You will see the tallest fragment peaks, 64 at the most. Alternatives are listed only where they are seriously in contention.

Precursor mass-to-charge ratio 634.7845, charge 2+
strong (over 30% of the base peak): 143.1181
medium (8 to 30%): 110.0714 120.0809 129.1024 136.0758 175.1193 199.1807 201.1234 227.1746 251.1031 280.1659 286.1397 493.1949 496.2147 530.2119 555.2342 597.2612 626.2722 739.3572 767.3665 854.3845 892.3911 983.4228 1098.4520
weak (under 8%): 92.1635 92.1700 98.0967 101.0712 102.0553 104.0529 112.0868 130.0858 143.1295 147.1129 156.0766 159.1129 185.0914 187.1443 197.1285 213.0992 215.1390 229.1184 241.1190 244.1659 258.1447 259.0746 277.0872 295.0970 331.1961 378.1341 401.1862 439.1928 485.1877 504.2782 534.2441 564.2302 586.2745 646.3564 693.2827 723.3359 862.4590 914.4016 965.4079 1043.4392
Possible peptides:
- (cam)-LDEDLAGYC(cam)R, 85%
Modifications: carbamidomethylation on the N-terminus and carbamidomethylation on C9 | Theoretical neutral mass: 1267.5503 Da | Matched intensity: 46% | Cleavages seen: 7 of 9 | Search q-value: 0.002 | Protein match: 2',3'-cyclic-nucleotide 3'-phosphodiesterase (Cnp, P16330) | Location: 103-112 | Measured neutral mass: 1267.554 Da
Peak annotations: a1 (143.12) | b2 (286.14) | y5 (626.27) | y8 (983.42) | y9 (1098.45) | y1 (175.12) | y4 (555.23) | b4 (530.21) | y7 (854.38) | internal DL-CO (201.12) | imm Y (136.08) | y6 (739.36) | a2 (258.14) | internal DL (229.12) | imm E (102.06) | y8-H2O (965.41) | imm R-NH3 (112.09)

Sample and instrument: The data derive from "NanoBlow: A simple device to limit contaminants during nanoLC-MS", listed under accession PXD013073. Species: Mus musculus. Experimental condition: material: brain tryptic digest; dose: 100 ng peptide injected. Digested with trypsin. Fragment spectra were generated by HCD and measured on Q Exactive.